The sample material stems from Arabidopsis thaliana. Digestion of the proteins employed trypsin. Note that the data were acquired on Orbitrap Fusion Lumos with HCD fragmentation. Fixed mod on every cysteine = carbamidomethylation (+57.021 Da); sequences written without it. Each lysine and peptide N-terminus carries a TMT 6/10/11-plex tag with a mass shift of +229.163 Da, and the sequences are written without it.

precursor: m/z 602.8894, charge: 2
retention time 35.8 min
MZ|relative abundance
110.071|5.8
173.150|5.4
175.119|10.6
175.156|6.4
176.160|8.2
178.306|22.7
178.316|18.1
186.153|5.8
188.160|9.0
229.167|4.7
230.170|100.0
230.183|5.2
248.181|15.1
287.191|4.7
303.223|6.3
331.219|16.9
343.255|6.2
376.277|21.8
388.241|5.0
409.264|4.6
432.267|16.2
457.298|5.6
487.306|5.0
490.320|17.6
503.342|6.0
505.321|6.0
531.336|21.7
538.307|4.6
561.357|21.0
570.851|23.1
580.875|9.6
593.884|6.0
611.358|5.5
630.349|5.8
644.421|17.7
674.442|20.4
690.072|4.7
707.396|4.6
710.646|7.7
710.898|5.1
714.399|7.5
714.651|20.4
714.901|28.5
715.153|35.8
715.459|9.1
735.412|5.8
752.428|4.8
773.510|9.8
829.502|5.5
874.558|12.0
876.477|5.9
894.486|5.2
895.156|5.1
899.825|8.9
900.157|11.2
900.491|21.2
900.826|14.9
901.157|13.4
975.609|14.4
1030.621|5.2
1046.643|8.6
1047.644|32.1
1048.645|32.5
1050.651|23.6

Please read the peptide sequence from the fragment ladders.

Converting the precursor at m/z 602.8894 (2+) to neutral mass gives 1203.764 Da.

y ions in order from the C-terminus, measured from water plus a proton (19.018):
y1 376.277: +357.259 = K(+229.16)
y2 490.320: +114.043 = N
y3 561.357: +71.037 = A
y4 674.442: +113.085 = L/I
y5 773.510: +99.068 = V
y6 874.558: +101.048 = T
From the last y ion to the intact peptide (MH+): 330.21 = T with the terminal +229.16

The b ladder begins at 1.007 (a proton) and is read from the N-terminus:
b1 331.219: +330.212 = T with the terminal +229.16
b2 432.267: +101.048 = T
b3 531.336: +99.069 = V
b4 644.421: +113.085 = L/I
b5 715.459: +71.038 = A
b6 829.502: +114.043 = N
From the end of the b ladder to the whole peptide (MH+, less water): 357.26 = K(+229.16)

Match: TTVLANK, calculated mass 1203.759 Da. These steps cannot tell L from I.

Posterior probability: 99%
Matched peaks: cleaved tag = 230.170, y1 = 376.277, b3 = 531.336, y3 = 561.357, y4 = 674.442, b4 = 644.421, y2 = 490.320, b1 = 331.219, b2 = 432.267, y6 = 874.558, y5 = 773.510, b5 = 715.459, a1 = 303.223, precursor-H2O²⁺ = 593.884, a3 = 503.342, b6 = 829.502